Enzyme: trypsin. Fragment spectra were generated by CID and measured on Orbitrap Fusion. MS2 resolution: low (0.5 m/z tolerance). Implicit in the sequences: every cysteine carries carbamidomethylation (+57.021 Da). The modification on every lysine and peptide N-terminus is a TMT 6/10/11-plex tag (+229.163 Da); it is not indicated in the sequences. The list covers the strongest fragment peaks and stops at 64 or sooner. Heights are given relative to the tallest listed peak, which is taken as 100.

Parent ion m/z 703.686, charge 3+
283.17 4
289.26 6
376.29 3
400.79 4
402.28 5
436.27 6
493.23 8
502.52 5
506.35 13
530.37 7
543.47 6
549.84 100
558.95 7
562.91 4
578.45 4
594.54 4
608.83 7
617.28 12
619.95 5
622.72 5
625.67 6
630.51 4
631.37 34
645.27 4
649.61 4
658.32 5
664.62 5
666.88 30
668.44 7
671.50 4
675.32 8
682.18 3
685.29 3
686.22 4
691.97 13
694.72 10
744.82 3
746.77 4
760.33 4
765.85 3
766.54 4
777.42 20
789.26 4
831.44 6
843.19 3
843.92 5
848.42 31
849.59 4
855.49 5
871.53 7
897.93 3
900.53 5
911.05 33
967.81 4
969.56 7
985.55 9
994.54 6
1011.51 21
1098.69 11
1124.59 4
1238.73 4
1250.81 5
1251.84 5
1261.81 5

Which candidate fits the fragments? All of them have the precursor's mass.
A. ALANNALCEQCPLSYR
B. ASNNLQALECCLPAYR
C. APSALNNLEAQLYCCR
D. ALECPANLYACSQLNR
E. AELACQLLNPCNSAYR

D
How many b and y ions does each candidate match? 2 for A, 2 for B, 4 for C, 17 for D and 2 for E.

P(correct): 99%
Matched peaks: 549.84 = b8++, 631.37 = b9++, 911.05 = b14++, 848.42 = y7, 666.88 = b10++, 1011.51 = y8, 777.42 = y6, 506.35 = y8++, 617.28 = y5, 1098.69 = b8, 985.55 = b7, 493.23 = b7++, 871.53 = b6, 530.37 = y4, 994.54 = y8-NH3, 543.47 = b3, 289.26 = y2, 831.44 = y7-NH3, 402.28 = y3, 1261.81 = b9, 619.95 = y10++, 1124.59 = y9, 849.59 = y7 isotope, 562.91 = y9++, 1238.73 = y10